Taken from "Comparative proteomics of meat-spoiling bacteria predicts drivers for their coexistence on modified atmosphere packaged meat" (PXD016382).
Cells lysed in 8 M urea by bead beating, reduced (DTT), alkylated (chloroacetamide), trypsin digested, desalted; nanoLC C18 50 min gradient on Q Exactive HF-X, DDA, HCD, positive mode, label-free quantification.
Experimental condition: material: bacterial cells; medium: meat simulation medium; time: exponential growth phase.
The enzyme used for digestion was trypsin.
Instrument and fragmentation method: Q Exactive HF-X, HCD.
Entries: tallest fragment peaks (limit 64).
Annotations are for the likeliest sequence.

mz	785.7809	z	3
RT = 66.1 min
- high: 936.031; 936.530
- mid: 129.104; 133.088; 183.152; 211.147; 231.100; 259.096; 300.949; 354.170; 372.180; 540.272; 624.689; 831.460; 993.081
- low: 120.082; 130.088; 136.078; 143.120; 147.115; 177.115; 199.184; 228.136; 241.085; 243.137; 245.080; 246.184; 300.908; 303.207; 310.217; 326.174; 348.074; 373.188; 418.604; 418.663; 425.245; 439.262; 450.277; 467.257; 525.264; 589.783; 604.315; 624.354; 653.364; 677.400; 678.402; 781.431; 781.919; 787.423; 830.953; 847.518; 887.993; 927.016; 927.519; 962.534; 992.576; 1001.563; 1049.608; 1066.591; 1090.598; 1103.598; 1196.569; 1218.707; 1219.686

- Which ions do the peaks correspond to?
  120.082 [F immonium]; 129.104 [y1-H2O]; 130.088 [y1-NH3]; 147.115 [y1]; 183.152 [internal LP-CO]; 211.147 [internal LP]; 228.136 [internal GLG]; 231.100 [a2]; 241.085 [b2-H2O]; 243.137 [internal EL]; 246.184 [y2]; 259.096 [b2]; 303.207 [y3]; 310.217 [internal PLV]; 354.170 [b3-H2O]; 372.180 [b3]; 425.245 [internal PLVD]; 450.277 [y4]; 467.257 [b4-H2O]; 540.272 [internal PLVDD]; 624.354 [b11-H2O++]; 677.400 [y7]; 781.431 [y15++]; 830.953 [y16++]; 831.460 [b15-NH3++]; 847.518 [y9]; 887.993 [b17-H2O++]; 927.016 [y18-H2O++]; 927.519 [y18-NH3++]; 936.031 [y18++]; 936.530 [y18++ isotope]; 962.534 [y10]; 992.576 [y19++]; 1090.598 [y11]; 1218.707 [y12]

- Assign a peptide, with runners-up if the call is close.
  * EELLPLVDDIKQDGLGGIFGVK (90%)

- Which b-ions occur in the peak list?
  b2 and b3.

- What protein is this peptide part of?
  Glutamyl aminopeptidase (pepA, A0AB35G036, Leuconostoc gelidum), residues 31 to 52.